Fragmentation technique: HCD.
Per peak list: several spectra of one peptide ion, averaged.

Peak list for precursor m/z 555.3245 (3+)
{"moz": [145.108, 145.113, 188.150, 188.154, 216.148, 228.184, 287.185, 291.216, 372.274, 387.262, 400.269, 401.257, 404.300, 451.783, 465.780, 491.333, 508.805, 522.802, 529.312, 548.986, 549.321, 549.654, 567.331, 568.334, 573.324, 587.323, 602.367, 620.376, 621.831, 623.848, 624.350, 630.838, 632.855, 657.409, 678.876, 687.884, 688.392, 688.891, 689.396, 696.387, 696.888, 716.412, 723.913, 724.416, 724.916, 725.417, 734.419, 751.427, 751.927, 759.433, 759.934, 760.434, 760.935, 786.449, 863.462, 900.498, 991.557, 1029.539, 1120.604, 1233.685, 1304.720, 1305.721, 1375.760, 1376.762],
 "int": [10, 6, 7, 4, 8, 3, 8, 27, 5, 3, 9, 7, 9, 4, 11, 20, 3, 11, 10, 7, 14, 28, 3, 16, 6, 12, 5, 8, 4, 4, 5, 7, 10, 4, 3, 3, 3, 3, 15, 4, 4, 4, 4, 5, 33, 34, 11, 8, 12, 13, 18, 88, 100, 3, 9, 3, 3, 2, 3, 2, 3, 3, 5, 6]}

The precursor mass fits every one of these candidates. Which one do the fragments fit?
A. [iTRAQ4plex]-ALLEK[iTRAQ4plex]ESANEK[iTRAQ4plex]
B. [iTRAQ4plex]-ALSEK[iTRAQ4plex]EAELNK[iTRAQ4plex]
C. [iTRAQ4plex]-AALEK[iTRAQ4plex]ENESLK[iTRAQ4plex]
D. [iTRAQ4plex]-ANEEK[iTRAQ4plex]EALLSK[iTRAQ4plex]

C
The counts of b and y ions that match are 3 for A, 3 for B, 19 for C and 5 for D.

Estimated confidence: 99%
Peaks accounted for: y_1 291.216; y_2 404.300; y_3 491.333; y_4 620.376; y_5 734.419; y_6 863.462; y_7++ 568.334; y_8++ 632.855; y_9++ 689.396; y_10++ 724.916; b_1 216.148; b_2 287.185; b_3 400.269; b_4 529.312; b_5++ 401.257; b_6++ 465.780; b_7++ 522.802; b_8++ 587.323; b_9++ 630.838; y_4-H2O 602.367; y_5-H2O 716.412; y_8-H2O++ 623.848; b_9-H2O++ 621.831; a_1 188.150; a_3 372.274; p-H2O+++ 549.321; p-NH3+++ 549.654; intact tag 145.108; y_8-H2O++ isotope 624.350; y_10++ isotope 725.417